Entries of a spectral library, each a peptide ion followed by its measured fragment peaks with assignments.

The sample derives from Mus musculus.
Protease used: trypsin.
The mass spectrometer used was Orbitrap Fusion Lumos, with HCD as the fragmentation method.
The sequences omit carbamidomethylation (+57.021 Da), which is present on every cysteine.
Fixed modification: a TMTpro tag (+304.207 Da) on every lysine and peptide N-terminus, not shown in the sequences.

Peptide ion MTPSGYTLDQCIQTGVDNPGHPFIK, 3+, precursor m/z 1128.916
110.072 16 imm H
136.076 6 imm Y
167.093 2
178.252 1
178.264 6
187.144 2 TL-28 internal
212.104 2 NP internal
215.139 2 TL internal
217.134 2 PF-28 internal
230.171 7
232.178 2
235.120 3 HP internal
244.093 4 DQ internal
245.129 3 PF internal
246.127 3
264.146 7
289.097 2 QC internal
292.141 9 PGH internal
305.215 9 tag ion
313.115 3
330.167 3 TLD internal
341.183 1
364.178 2
377.183 2
378.189 3
388.290 2
402.180 3 QCI internal
404.125 3 DQC internal
404.767 2 y4^2+
405.178 2 PSGY internal
406.185 3 NPGH internal
408.260 7 a1
426.199 2 VDNP internal
436.256 28 b1
451.321 31 y1
458.226 2 TLDQ internal
464.291 5
471.239 2
483.220 2
488.216 3
493.215 2
493.277 4
504.320 2
509.308 4 a2
512.760 6
517.209 2 LDQC internal
519.292 2 b2-18
521.211 2
521.764 6
536.260 2 PGHPF internal
537.304 33 b2
548.374 2
550.334 7 y7^2+
555.305 2
564.405 16 y2
569.302 5
579.363 2
648.391 2
649.348 2 PGHPFI internal
650.402 2
651.400 2
653.411 2
654.411 2
677.299 2
711.475 8 y3
716.328 1
721.390 8 b4
734.343 5
734.864 2
750.353 2
760.401 2 b5-18
771.360 1
778.412 12 b5
779.866 4
780.364 5
790.515 2 y4-18
793.438 2 y12^2+
807.526 4
808.527 100 y4
861.388 2
913.481 5 a6
927.579 3
941.473 16 b6
945.592 4 y5
1002.605 3 y6
1024.511 5 b7-18
1042.523 14 b7
1099.661 14 y7
1137.598 3 b8-18
1155.607 7 b8
1213.707 3 y8
1270.635 12 b9
1328.733 2 y9
1329.734 3 y9 isotope
1398.699 4 b10
1484.812 2 y11
1558.721 3 b11
1559.727 3 b11 isotope
1586.872 2
1671.805 1 b12
Confidence: 99%

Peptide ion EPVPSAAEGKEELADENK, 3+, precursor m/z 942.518
169.075 1
169.133 5 PV-28 internal
173.150 2
175.119 6
175.156 2
178.166 2
178.257 11
178.267 5
181.491 2
185.091 2 PS internal
197.129 2 PV internal
210.025 2
230.170 29
232.177 5
238.119 2
248.194 3
280.138 2
288.077 2
288.204 12
305.214 25 tag ion
323.225 8
348.258 2
381.212 2 PVPS internal
388.289 10
388.988 2
406.262 24 a1
433.255 5
434.257 100 b1
434.292 3 y1-17
437.086 2
438.199 2
451.320 16 y1
456.209 4 PSAAE internal
490.331 2 GK internal
531.311 13 b2
565.363 13 y2
602.384 23 a3
629.373 2
630.379 45 b3
663.347 6
676.396 4 y3-18
694.407 20 y3
696.419 2
704.386 2
717.878 2
787.956 3 b10^2+
809.436 16 y4
814.468 5 b5
852.482 3 b11^2+
870.989 5 y10^2+
880.471 15 y5
885.126 2
885.504 4 b6
903.506 2
917.001 5 b12^2+
935.493 3
936.008 2
936.847 4 p-17^3+
945.534 2
956.545 3 b7
960.045 2
971.533 3
973.542 4 b13^2+
993.552 8 y6
1006.550 3 y13^2+
1009.562 5
1020.537 2
1047.569 3
1066.576 5 b15^2+
1074.580 5
1085.581 6 b8
1089.587 4 y15-18^2+
1098.587 31 y15^2+
1104.596 2 y7-18
1119.088 4
1122.596 5 y7
1131.579 2
1151.339 2
1159.628 2
1188.128 3 b17^2+
1196.653 14 y17^2+
1203.615 3
1233.630 2 y8-18
1251.646 6 y8
1261.680 2
1299.197 3
1316.698 4
1324.688 3
1325.210 2
1326.701 3
1327.707 5
1333.703 12
1387.741 3
1399.738 2
1434.742 2
1502.779 4
1503.761 2
1512.831 2
1583.864 2
1789.489 2
Confidence: 99%

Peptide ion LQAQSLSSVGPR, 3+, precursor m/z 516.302
100.175 4
101.071 22 imm Q
101.074 3
102.055 4
104.107 4
106.922 3
108.994 3
110.071 16
111.180 3
111.547 3
113.314 4
116.071 4
120.081 13
120.171 4
136.076 7
143.118 5
143.892 4
149.033 5
149.094 4
149.101 5
149.111 4
149.120 9
149.129 14
149.138 22
149.148 47
149.158 25
149.167 21
149.176 13
149.185 6
149.193 7
149.203 6
149.229 5
149.247 5
149.273 4
152.233 6
155.082 17
173.128 14
175.119 13 y1
178.054 7
178.257 36
178.267 11
181.545 4
184.074 5
193.000 4
199.071 5
200.103 13
210.026 7
225.871 5
230.170 18
232.969 6
240.171 6
244.846 5
255.145 15 y2-17
268.166 18
269.125 6
270.146 6
273.682 24
282.573 5
288.205 7
305.215 38 tag ion
309.201 7
312.168 22 y3-17
315.929 5
321.210 6
323.226 12
329.194 19 y3
347.236 7
362.235 5
364.706 5
377.716 9
388.290 8
390.304 14 a1
407.742 11
416.746 9
417.296 35
418.299 67 b1
420.909 17
423.120 5
428.261 19 y4
435.325 19
451.320 36
476.280 12
488.365 5
546.358 100 b2
550.390 14
602.326 91 y6
605.322 22
617.395 43 b3
651.439 20
715.409 29 y7
722.413 7
745.456 11 b4
802.444 57 y8
814.477 20 b5-18
832.490 12 b5
913.488 9
930.502 11 y9
1310.017 6
1328.089 7
1514.415 6
Confidence: 99%

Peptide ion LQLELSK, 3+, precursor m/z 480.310
101.071 8 imm Q
102.055 19 imm E
110.071 4
120.081 7
136.075 1
157.133 1
159.092 2
166.086 1
169.133 1
173.128 2 LS-28 internal
175.119 3
175.156 1
178.258 13
178.268 2
187.108 8
195.656 4
197.128 7
201.123 3 LS internal
209.653 3
215.102 2
215.139 8 LE-28 internal
223.064 1
225.123 2 LE-18 internal
230.170 11
232.177 2
242.149 1 QL internal
243.134 7 LE internal
248.193 1
253.118 2
259.684 3
269.680 4 y2^2+
273.682 10
279.681 1
280.111 2
299.062 1
305.214 19 tag ion
305.234 1
315.201 2
322.241 1
323.224 2
324.287 1
330.224 2
335.225 1
359.160 1
388.289 4
390.303 10 a1
401.285 2
417.294 1
418.298 53 b1
434.257 3
435.325 13
440.283 5
442.274 5
451.320 43 y1
451.357 2
475.320 2
518.362 6 a2
520.341 3 y2-18
529.331 1 b2-17
537.351 2
538.352 83 y2
545.354 3
546.357 100 b2
548.337 2
554.331 1
556.332 3
558.357 6
576.369 11
582.324 2
587.366 2
589.342 1
603.378 1
604.365 1
605.363 2
613.356 2
614.420 2
619.411 2
629.393 2
631.445 7 a3
633.424 2 y3-18
642.415 3 b3-17
644.390 5
647.406 20
647.467 1
651.374 1
651.436 29 y3
658.441 1
659.442 42 b3
690.449 2
700.434 1
717.454 1
718.442 22
760.486 4 a4
762.467 3 y4-18
771.458 2 b4-17
780.479 5 y4
787.488 2
788.484 43 b4
788.568 2
1123.597 1
Confidence: 99%

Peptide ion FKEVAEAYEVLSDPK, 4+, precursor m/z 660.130
102.055 6 imm E
104.107 3
110.071 2
120.081 4 imm F
136.076 24 imm Y
178.261 15
183.112 2 LS-18 internal
185.092 1
185.165 2 VL-28 internal
197.128 1
201.087 3 AE internal
201.123 3 LS internal
207.113 3 AY-28 internal
213.160 2 VL internal
229.118 2 EV internal
230.170 6
235.108 3 AY internal
274.189 2
274.672 1
274.690 32 y2^2+
274.707 1
293.113 7 YE internal
298.139 2 LSD-18 internal
305.215 6 tag ion
310.169 2
314.685 2
316.150 2 LSD internal
323.225 1
332.203 2 y3^2+
364.150 1 EAY internal
365.685 1
371.570 1
371.904 2
384.175 1
388.289 6
395.249 5
400.217 2
418.298 3
438.227 2
438.263 2
438.559 2
440.282 2
442.795 2 b2^2+
450.318 1
451.320 24 y1
452.283 2 b1
457.232 6
457.566 8
461.942 3
465.247 1
479.925 2
485.594 4
485.930 4
494.925 3
495.262 4
507.318 12 b3^2+
519.345 2
527.951 2
528.283 2
530.363 2 y2-18
547.339 23
548.373 100 y2
553.318 1
556.349 1
556.852 19 b4^2+
570.966 2
592.370 21 b5^2+
602.304 2
632.432 5
642.895 2
645.386 1 y3-18
656.392 4
656.842 2
656.892 52 b6^2+
657.331 1
663.399 8 y3
678.410 3
685.345 2
691.909 4
692.410 83 b7^2+
732.421 2 y4-18
750.432 16 y4
759.945 5
773.442 1
773.942 33 b8^2+
824.468 6
829.958 2 b9-17^2+
837.963 3
838.369 1
838.463 86 b9^2+
856.439 1
863.518 4 y5
874.001 2
887.997 13 b10^2+
1156.651 1
1227.685 1
1518.787 2
1519.804 3
1520.808 3
1521.792 2
Confidence: 99%